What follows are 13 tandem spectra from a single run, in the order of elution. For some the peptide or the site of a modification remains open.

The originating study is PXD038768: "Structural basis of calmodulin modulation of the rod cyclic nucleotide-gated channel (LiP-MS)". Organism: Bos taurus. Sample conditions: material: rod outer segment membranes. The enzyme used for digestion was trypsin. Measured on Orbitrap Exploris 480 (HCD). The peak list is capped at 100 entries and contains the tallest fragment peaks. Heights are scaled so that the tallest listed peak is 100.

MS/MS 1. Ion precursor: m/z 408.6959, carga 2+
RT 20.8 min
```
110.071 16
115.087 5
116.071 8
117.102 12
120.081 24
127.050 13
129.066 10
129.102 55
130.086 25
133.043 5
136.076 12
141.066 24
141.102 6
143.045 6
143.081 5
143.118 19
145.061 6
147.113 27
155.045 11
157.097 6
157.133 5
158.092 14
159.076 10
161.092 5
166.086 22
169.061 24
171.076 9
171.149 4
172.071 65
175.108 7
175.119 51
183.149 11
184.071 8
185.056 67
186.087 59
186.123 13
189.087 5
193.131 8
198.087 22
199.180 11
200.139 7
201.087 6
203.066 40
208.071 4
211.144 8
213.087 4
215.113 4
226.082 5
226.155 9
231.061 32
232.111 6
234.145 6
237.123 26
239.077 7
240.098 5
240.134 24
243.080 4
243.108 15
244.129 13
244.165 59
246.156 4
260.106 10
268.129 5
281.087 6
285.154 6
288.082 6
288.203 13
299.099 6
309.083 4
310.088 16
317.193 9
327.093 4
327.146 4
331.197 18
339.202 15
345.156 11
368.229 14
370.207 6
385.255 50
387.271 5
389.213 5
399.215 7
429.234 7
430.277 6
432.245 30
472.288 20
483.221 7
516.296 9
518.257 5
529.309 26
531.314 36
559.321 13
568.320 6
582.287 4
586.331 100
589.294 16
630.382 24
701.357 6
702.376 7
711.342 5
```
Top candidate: DDGGSPIR
Match confidence: 99%
Calculated mass: 815.3773 Da
Error: -0.1 ppm
Specificity: one end was not made by the enzyme
Stretches of unproven order: none
Fragment assignments: y(6) 586.331, y(1) 175.119, y(3) 385.255, a(2) 203.066, b(2) 231.061, y(5) 529.309, y(4) 472.288, y(3)-NH3 368.229, y(1)-NH3 158.092, y(2) 288.203, b(3) 288.082, y(6)-H2O 568.320, y(6)-NH3++ 285.154, y(7) 701.357, b(4)-H2O 327.093

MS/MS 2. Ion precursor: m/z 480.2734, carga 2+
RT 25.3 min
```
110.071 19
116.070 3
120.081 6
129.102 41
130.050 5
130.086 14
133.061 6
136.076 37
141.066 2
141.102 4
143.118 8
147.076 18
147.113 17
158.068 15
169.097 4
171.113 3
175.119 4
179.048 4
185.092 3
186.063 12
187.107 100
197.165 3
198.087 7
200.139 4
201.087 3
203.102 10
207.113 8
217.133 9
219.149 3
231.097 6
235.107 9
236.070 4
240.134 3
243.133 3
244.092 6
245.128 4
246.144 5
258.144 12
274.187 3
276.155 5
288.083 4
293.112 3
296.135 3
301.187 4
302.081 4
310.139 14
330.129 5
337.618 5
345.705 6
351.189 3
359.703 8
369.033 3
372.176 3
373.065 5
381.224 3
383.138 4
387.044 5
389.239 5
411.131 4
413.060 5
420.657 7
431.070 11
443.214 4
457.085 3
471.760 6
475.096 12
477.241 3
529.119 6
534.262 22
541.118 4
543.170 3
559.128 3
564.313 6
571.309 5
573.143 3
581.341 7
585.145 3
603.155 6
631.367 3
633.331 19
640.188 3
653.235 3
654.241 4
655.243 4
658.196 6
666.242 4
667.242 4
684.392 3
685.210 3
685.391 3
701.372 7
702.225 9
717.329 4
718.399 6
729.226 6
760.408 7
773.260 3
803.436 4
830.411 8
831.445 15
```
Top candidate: KAEEILEK
Match confidence: 85%
Calculated mass: 958.5335 Da
Error: -1.3 ppm
Specificity: one end was not made by the enzyme
Stretches of unproven order: E4-I5
Fragment assignments: y(1)-H2O 129.102, y(1) 147.113, y(7) 831.445, y(1)-NH3 130.086, y(2)-H2O 258.144, y(6) 760.408, p-NH3++ 471.760, b(5) 571.309, y(2) 276.155, y(3) 389.239, b(2) 200.139, a(3) 301.187, b(6) 684.392, y(5) 631.367

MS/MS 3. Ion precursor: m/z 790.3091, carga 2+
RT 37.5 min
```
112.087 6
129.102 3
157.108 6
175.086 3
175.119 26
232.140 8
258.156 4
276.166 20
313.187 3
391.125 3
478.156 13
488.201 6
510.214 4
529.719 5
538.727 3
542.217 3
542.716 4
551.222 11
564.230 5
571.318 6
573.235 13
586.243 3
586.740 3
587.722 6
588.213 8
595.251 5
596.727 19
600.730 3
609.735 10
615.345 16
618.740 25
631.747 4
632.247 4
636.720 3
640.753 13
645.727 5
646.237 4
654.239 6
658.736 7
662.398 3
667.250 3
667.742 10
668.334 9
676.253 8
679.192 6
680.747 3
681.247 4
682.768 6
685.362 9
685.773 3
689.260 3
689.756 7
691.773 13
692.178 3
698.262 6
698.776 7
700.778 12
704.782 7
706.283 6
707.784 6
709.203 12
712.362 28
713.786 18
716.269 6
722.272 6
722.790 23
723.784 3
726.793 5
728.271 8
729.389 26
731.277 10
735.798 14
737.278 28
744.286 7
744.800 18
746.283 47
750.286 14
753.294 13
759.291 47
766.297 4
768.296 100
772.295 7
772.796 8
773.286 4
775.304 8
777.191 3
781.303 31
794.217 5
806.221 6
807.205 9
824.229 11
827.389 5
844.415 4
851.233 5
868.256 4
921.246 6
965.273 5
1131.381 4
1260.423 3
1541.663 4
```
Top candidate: SPDC(cam)THDNPLETR, carrying a calcium ion in place of two protons (+37.947 Da) at an undetermined site
Match confidence: 90%
Fragment assignments: p-H2O++ 781.303, y(6)-NH3 712.362, y(1) 175.119, y(6) 729.389, y(2) 276.166, y(5) 615.345, y(10)++ 640.753, b(10)++ 588.213, y(11)-NH3++ 689.756, y(1)-H2O 157.108, b(6) 698.262, imm R-NH3 112.087, b(8) 965.273, b(7) 851.233, y(2)-H2O 258.156, y(10)-H2O++ 13C 632.247, y(10)-H2O++ 631.747, y(8)++ 510.214, y(11)-H2O++ 689.260

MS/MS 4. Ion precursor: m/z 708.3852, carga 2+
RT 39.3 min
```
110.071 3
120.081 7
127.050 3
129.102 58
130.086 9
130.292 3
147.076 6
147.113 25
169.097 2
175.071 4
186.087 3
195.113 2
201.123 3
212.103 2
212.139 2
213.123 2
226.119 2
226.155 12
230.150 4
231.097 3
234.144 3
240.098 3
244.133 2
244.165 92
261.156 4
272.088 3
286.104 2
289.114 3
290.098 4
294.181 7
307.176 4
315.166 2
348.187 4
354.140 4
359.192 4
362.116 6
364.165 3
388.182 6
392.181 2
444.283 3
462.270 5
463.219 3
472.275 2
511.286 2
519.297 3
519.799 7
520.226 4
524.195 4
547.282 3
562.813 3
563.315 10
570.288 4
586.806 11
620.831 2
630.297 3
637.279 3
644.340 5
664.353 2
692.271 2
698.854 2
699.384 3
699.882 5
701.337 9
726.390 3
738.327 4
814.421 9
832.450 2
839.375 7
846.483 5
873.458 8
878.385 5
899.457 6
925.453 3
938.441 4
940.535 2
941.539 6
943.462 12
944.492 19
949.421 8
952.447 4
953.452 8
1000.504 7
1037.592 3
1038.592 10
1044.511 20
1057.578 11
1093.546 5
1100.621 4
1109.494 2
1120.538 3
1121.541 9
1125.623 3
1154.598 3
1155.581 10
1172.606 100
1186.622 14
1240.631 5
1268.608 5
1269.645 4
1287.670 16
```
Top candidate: KTEIAFRPNDPK
Match confidence: 99%
Calculated mass: 1414.7569 Da
Error: -0.7 ppm
Specificity: one end was not made by the enzyme
Stretches of unproven order: P8-N9
Fragment assignments: b(10) 1172.606, y(2) 244.165, y(1)-H2O 129.102, y(1) 147.113, y(8) 944.492, y(11) 1287.670, y(10) 1186.622, y(2)-H2O 226.155, b(9) 1057.578, b(10)++ 586.806, b(10)-NH3 1155.581, y(1)-NH3 130.086, y(7) 873.458, imm F 120.081, b(7) 846.483, y(11)++ 644.340, p-H2O++ 13C 699.882, b(2) 230.150, b(3) 359.192, y(5) 570.288, a(4) 444.283, p-H2O++ 699.384, internal-TE 231.097, b(10)-H2O 1154.598, y(6) 726.390, b(2)-H2O 212.139, internal-PN 212.103, b(2)-NH3 213.123, b(4) 472.275

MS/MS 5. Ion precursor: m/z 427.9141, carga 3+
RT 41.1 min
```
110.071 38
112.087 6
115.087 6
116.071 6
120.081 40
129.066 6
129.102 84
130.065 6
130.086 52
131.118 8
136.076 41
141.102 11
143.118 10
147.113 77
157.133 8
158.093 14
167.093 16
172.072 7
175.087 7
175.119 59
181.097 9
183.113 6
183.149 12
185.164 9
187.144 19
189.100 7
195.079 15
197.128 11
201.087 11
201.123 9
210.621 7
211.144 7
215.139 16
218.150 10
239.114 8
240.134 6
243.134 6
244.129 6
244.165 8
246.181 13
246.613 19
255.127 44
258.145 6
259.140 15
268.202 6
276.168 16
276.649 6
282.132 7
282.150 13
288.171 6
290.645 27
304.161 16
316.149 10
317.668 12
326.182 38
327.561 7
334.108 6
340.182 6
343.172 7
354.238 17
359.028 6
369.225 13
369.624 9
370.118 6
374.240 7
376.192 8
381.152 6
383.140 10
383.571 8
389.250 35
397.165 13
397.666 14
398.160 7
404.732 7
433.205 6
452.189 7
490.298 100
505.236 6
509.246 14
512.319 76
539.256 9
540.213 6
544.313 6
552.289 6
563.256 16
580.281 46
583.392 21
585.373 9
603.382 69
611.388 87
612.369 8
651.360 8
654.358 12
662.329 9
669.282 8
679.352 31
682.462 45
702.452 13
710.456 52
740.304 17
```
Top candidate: KAH(cam)DAVLTLTR
Match confidence: 60%
Other possibilities: KAHD(cam)AVLTLTR (10%); (cam)-KAHDAVLTLTR (5%)
Fragment assignments (best match): y(4) 490.298, y(5) 603.382, y(1) 175.119, b(5) 580.281, b(4)++ 255.127, imm H 110.071, y(3) 389.250, b(6) 679.352, b(5)++ 290.645, b(4)-NH3++ 246.613, b(5)-NH3 563.256, y(2) 276.168, y(2)-NH3 259.140, y(1)-NH3 158.093, b(4) 509.246, y(6) 702.452, y(5)-H2O 585.373, b(6)-NH3 662.329, a(6) 651.360, internal-AH(cam)DA 452.189, b(5)-NH3++ 282.132, b(3)-NH3++ 189.100, imm R-NH3 112.087, b(2)-NH3 183.113, a(5) 552.289, b(6)++ 340.182, internal-AH(cam)D 381.152

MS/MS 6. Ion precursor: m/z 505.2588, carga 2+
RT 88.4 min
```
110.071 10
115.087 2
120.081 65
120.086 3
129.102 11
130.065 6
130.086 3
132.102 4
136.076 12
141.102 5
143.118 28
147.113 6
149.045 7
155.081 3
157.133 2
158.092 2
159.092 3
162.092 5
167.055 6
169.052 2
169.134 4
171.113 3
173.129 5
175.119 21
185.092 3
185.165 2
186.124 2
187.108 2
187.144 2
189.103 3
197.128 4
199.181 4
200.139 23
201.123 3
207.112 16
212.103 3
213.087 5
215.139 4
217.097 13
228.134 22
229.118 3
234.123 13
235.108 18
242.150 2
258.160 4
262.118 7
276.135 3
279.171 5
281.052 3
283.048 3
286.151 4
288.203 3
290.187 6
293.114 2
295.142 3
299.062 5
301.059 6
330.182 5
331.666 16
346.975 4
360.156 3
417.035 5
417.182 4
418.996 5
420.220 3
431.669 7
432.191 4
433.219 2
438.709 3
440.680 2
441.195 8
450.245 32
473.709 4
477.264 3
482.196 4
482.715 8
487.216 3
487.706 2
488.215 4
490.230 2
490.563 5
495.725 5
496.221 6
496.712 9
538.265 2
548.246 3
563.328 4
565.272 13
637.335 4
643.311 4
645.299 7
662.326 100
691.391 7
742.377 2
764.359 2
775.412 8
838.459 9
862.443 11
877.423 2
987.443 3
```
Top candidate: FSIPDFQR
Match confidence: 99%
Calculated mass: 1008.5029 Da
Error: +0.2 ppm
Specificity: one end was not made by the enzyme
Stretches of unproven order: F6-Q7
Fragment assignments: y(5) 662.326, imm F 120.081, y(3) 450.245, y(1) 175.119, b(2) 235.108, y(5)++ 331.666, a(2) 207.112, b(2)-H2O 217.097, y(4) 565.272, y(7) 862.443, y(6) 775.412, y(5)-NH3 645.299, internal-PD 213.087, b(3)-H2O 330.182, internal-SI-CO 173.129, internal-PDFQ 488.215, y(2)-NH3 286.151, internal-FQ 276.135, y(4)-NH3 548.246, internal-PDF 360.156, internal-SI 201.123, internal-PD-CO 185.092, y(1)-NH3 158.092, y(3)-NH3 433.219

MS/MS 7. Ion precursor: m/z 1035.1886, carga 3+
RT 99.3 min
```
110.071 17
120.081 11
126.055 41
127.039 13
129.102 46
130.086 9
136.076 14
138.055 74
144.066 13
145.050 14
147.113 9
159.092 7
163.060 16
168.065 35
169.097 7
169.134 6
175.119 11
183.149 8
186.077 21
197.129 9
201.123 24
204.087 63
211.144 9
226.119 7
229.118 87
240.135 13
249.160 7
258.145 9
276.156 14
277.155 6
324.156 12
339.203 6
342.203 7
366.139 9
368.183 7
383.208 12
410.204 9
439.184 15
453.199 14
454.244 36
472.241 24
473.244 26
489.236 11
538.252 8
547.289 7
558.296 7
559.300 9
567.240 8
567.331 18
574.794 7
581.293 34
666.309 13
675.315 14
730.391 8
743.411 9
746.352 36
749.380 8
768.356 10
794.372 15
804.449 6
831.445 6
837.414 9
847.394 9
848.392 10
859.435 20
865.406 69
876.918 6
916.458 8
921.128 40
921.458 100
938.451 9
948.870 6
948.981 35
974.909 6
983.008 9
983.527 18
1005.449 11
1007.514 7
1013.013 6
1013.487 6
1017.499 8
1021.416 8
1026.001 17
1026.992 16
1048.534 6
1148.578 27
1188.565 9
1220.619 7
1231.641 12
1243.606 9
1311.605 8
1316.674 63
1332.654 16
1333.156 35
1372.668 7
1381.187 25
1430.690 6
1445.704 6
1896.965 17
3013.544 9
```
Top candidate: VELPPEDQVQAPPEEKPAPLATEVFDEK picked at isotope +1
Match confidence: 90%
Calculated mass: 3101.5445 Da
Stretches of unproven order: V1-E2, P5-V9, Q10-A11, P12-K16, P17-A18, P19-L20, A21-V24, F25-D26
Fragment assignments: y(25)+++ 13C 921.458, b(2) 229.118, y(12) 1316.674, y(1)-H2O 129.102, y(25)+++ 921.128, y(17)++ 948.981, y(24)++ 13C 1333.156, internal-PPEEK 581.293, y(10) 1148.578, y(25)++ 1381.187, a(2) 201.123, y(17) 1896.965, y(24)++ 1332.654, internal-PPED 439.184, y(2) 276.156, internal-PPEE 453.199, internal-PPEDQV 666.309, internal-PPE 324.156, imm F 120.081, y(1) 147.113, y(8) 938.451, y(1)-NH3 130.086, y(2)-H2O 258.145, internal-PPEDQ 567.240, y(4) 538.252, b(3) 342.203, y(10)++ 574.794, y(25)-NH3++ 1372.668, b(9) 1007.514, y(19)++ 1048.534

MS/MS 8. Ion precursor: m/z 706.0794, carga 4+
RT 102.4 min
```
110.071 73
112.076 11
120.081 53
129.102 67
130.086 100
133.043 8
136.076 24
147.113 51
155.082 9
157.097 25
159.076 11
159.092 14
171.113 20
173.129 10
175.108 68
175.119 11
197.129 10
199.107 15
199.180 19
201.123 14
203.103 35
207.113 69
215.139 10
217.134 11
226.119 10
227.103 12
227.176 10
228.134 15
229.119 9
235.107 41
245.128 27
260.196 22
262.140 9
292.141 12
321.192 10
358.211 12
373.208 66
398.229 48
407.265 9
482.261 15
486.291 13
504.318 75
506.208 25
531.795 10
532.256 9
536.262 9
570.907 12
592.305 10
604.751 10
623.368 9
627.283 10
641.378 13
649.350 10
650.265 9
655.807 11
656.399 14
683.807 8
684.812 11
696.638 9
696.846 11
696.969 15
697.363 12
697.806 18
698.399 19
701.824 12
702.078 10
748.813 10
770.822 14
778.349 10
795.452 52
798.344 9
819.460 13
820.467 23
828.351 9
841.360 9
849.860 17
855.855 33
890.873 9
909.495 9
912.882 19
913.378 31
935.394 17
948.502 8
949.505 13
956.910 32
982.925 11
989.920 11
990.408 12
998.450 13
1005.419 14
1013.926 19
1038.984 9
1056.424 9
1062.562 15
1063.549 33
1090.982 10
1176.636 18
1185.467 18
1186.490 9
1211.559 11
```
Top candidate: TTPTGWTLDQC(cam)IQTGVDNPGHPFIK with a calcium ion in place of two protons (+37.947 Da) (unlocalised)
Match confidence: 40%
Fragment assignments: y(1)-NH3 130.086, y(4) 504.318, imm H 110.071, a(2) 175.108, y(1)-H2O 129.102, imm F 120.081, y(7) 795.452, y(1) 147.113, y(7)++ 398.229, b(2) 203.103, y(2) 260.196, y(6) 698.399, imm W 159.092, y(5) 641.378, internal-PFI 358.211, p-NH3++++ 701.824, internal-PGH 292.141, y(13)-NH3++ 696.846, y(5)++ 321.192, internal-PGHPFI 649.350, p-NH3++++ 13C 702.078, y(8) 909.495, y(3) 407.265, y(18)++ 1038.984, internal-PGHPF 536.262, imm C(cam) 133.043

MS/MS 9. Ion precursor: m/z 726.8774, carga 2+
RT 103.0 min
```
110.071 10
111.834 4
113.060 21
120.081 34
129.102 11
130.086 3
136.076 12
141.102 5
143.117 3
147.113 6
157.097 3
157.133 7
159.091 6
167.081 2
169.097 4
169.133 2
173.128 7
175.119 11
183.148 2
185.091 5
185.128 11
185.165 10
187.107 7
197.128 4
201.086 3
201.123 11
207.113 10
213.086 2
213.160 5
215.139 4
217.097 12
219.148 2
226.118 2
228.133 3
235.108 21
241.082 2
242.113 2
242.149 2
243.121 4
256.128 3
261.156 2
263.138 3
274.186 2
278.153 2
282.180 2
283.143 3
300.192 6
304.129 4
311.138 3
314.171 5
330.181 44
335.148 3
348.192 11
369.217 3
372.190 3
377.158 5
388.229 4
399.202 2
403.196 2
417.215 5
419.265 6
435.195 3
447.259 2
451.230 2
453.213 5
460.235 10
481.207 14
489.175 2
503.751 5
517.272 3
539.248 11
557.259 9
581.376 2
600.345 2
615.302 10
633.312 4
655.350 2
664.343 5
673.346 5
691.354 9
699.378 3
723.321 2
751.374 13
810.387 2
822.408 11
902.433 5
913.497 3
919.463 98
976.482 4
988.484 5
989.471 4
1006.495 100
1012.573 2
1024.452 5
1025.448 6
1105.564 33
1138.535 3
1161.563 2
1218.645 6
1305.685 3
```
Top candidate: FSLVSPASFENVR
Match confidence: 99%
Calculated mass: 1451.7409 Da
Error: -0.4 ppm
Specificity: one end was not made by the enzyme
Stretches of unproven order: none
Fragment assignments: y(9) 1006.495, y(8) 919.463, b(3)-H2O 330.181, imm F 120.081, y(10) 1105.564, b(2) 235.108, y(6) 751.374, b(2)-H2O 217.097, internal-SL 201.123, b(3) 348.192, y(1) 175.119, y(7) 822.408, y(8)++ 460.235, a(2) 207.113, internal-LV-CO 185.165, internal-VS 187.107, internal-SL-CO 173.128, y(11) 1218.645, internal-SLV 300.192, a(4) 419.265, y(5) 664.343, internal-LV 213.160, y(9)-H2O 988.484, internal-SP 185.091, y(8)-NH3 902.433, y(9)++ 503.751, internal-PA-CO 141.102, y(9)-NH3 989.471, y(3) 388.229, internal-PA 169.097, internal-SP-CO 157.097, internal-SPA 256.128, y(12) 1305.685, y(4) 517.272, internal-SLV-H2O 282.180, b(11)-H2O 1161.563, y(8)-H2O++ 451.230, y(7)-NH3++ 403.196, y(2) 274.186, b(4) 447.259, internal-SP-H2O 167.081

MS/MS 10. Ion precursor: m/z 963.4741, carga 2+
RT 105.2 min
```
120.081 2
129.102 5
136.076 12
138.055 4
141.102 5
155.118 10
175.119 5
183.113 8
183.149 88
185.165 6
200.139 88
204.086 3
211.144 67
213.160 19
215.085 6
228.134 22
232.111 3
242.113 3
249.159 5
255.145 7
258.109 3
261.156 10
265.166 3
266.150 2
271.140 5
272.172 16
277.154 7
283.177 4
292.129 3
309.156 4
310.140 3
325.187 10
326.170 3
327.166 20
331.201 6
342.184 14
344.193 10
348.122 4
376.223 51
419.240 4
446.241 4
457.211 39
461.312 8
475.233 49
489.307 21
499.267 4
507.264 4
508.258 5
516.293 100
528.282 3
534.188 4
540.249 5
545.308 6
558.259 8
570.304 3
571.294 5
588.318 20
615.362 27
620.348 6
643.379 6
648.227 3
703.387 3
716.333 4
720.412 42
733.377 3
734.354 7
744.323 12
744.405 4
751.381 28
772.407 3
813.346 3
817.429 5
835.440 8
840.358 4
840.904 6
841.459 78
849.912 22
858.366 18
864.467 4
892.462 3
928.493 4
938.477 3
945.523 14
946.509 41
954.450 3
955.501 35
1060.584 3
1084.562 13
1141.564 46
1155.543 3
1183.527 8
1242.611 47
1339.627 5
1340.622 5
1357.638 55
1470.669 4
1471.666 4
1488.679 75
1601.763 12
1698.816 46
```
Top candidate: NIPIMDTGENPEVPFPR
Match confidence: 99%
Calculated mass: 1924.9353 Da
Error: -0.9 ppm
Specificity: one end was not made by the enzyme
Stretches of unproven order: N1-I2, G8-E9
Fragment assignments: y(4) 516.293, internal-IP-CO 183.149, a(2) 200.139, y(7) 841.459, y(13) 1488.679, internal-IP 211.144, y(12) 1357.638, y(11) 1242.611, y(15) 1698.816, y(10) 1141.564, internal-PIMD 457.211, y(8) 955.501, y(5) 615.362, y(15)++ 849.912, b(2) 228.134, y(2) 272.172, internal-PIM 342.184, y(14) 1601.763, b(3) 325.187, internal-PIMDT 558.259, y(2)-NH3 255.145, y(15)-H2O++ 840.904, y(12)-NH3 1340.622, y(1) 175.119, y(12)-H2O 1339.627, y(13)-H2O 13C 1471.666, y(13)-H2O 1470.669, y(6) 744.405, y(3) 419.240, internal-MDT 348.122, y(4)-NH3 499.267, y(8)-NH3 938.477, internal-PEV 326.170, imm F 120.081

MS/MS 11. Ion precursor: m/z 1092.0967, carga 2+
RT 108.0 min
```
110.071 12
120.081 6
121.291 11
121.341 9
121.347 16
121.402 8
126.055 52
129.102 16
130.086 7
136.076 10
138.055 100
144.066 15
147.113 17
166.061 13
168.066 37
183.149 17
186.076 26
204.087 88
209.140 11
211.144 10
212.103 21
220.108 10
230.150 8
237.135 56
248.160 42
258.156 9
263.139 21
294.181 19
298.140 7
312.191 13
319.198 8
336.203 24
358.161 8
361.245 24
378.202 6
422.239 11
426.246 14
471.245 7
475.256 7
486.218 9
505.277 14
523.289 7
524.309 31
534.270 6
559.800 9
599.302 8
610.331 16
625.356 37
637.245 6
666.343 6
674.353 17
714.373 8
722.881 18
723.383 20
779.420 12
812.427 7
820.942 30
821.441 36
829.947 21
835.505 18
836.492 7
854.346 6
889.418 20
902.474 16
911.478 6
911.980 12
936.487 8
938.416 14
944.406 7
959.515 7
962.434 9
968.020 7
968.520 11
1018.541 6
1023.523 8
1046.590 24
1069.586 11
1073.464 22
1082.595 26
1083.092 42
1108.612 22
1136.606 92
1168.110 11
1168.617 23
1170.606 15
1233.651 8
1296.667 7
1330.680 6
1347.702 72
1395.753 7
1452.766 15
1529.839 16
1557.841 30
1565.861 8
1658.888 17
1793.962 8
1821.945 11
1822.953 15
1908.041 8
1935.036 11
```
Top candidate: RTPAPSPQTSLPNPITYLTK picked at isotope +1
Match confidence: 99%
Calculated mass: 2181.1794 Da
Stretches of unproven order: R1-T2, P3-A4, P5-S6, P7-T9
Fragment assignments: b(11) 1136.606, b(13) 1347.702, p-NH3++ 1083.092, y(2) 248.160, y(5) 625.356, b(16)-NH3++ 821.441, y(4) 524.309, b(16)-H2O++ 820.942, b(15) 1557.841, p-H2O++ 1082.595, y(3) 361.245, y(9) 1046.590, a(11) 1108.612, b(16)++ 829.947, internal-PN 212.103, b(14)++ 13C 723.383, internal-PIT-H2O 294.181, b(14)++ 722.881, b(13)++ 674.353, b(16) 1658.888, internal-LP-CO 183.149, y(1) 147.113, b(6) 610.331, y(1)-H2O 129.102, b(17)-H2O++ 902.474, a(15) 1529.839, b(17) 13C 1822.953, b(4) 426.246, internal-PIT 312.191, b(17)++ 13C 911.980, b(15)++ 779.420, internal-LPNP 422.239, b(17) 1821.945, b(18)++ 13C 968.520, b(18) 1935.036, internal-LP 211.144, imm Y 136.076, b(2) 258.156, b(11)-H2O++ 559.800, b(12) 1233.651, a(17) 1793.962, b(14)-NH3++ 714.373, b(9) 936.487, b(10) 1023.523, y(2)-H2O 230.150, b(18)++ 968.020, y(1)-NH3 130.086, internal-PNPIT 523.289, internal-PITY 475.256, b(18)-NH3++ 959.515, b(17)++ 911.478, b(13)-NH3 1330.680, internal-ITY 378.202, b(19)++ 1018.541

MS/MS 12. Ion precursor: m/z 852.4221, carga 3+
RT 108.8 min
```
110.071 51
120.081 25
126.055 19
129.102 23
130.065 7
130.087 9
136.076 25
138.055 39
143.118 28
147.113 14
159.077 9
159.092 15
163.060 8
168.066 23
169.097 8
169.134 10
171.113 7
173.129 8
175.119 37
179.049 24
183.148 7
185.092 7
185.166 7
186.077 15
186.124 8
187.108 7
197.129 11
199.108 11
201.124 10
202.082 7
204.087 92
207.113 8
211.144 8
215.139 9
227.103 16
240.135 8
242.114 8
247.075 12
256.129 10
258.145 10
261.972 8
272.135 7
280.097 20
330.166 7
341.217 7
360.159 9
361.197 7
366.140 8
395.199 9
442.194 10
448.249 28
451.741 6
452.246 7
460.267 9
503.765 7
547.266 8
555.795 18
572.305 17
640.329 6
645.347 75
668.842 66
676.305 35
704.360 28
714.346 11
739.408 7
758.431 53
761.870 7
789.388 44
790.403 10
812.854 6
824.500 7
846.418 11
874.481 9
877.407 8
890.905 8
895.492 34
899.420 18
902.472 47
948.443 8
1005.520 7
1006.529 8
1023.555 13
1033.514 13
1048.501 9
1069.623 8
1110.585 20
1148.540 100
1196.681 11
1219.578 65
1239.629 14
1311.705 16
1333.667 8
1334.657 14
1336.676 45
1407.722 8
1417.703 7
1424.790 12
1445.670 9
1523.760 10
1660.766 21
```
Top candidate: RDFQELLMDAPESQHLGQVWR
Match confidence: 99%
Calculated mass: 2554.2387 Da
Error: +2.3 ppm
Specificity: one end was not made by the enzyme
Stretches of unproven order: R1-D2, F3-Q4, G17-Q18
Fragment assignments: b(9) 1148.540, y(5) 645.347, y(11)++ 668.842, b(10) 1219.578, y(6) 758.431, imm H 110.071, b(7) 902.472, y(11) 1336.676, b(6) 789.388, y(1) 175.119, b(5) 676.305, y(7) 895.492, y(12)++ 704.360, y(7)++ 448.249, internal-LG-CO 143.118, imm F 120.081, b(14) 1660.766, y(9) 1110.585, y(9)++ 555.795, b(15)++ 899.420, internal-PE 227.103, imm W 159.092, y(10) 1239.629, b(8) 1033.514, y(8) 1023.555, internal-MD 247.075, p-H2O+++ 846.418, internal-PE-CO 199.108, internal-PESQ 442.194, b(6)++ 395.199, b(12) 1445.670, y(3) 460.267, a(7) 874.481, b(18)++ 1048.501, internal-LMD 360.159, internal-AP 169.097, b(15)-NH3++ 890.905, b(4) 547.266, y(12) 1407.722, y(8)-NH3 1006.529, y(2) 361.197, y(8)-NH3++ 503.765, a(8) 1005.520, internal-LG 171.113, y(13)++ 761.870, b(2) 272.135, b(7)++ 451.741

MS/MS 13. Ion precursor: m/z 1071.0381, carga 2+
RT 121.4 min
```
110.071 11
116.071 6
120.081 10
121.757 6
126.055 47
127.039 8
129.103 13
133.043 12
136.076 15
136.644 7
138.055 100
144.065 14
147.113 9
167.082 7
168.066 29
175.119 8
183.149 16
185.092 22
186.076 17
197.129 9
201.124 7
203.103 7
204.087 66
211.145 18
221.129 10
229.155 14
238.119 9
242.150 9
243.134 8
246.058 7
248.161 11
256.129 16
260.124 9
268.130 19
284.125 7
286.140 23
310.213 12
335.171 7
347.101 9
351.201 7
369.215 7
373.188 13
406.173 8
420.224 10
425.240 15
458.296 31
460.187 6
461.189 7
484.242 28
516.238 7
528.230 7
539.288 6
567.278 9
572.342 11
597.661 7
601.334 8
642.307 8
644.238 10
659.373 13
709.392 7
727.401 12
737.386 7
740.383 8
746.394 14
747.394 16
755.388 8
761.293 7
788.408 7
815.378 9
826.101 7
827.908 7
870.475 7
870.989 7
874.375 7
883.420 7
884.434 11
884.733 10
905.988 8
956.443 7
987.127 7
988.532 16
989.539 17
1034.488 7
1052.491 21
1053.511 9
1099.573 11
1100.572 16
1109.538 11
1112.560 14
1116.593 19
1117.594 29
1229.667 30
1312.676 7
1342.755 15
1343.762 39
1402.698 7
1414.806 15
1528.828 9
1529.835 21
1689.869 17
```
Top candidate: TTTFC(cam)N(deam)ALIQSLESNPLTK picked at isotope +2
Match confidence: 90%
Calculated mass: 2138.0565 Da
Stretches of unproven order: T3-C5, N6-A7, S11-L12, P16-L17
Fragment assignments: y(12) 13C 1343.762, y(4) 458.296, y(11) 1229.667, y(10) 13C 1117.594, b(3)-H2O 286.140, b(2)-H2O 185.092, y(14) 13C 1529.835, y(10) 1116.593, y(9) 13C 989.539, y(10)-NH3 13C 1100.572, y(9) 988.532, y(12) 1342.755, y(1)-H2O 129.103, y(6) 659.373, imm C(cam) 133.043, y(2) 248.161, y(10)-NH3 1099.573, y(5) 572.342, imm F 120.081, y(14) 1528.828, y(1) 147.113, b(2) 203.103, y(7) 788.408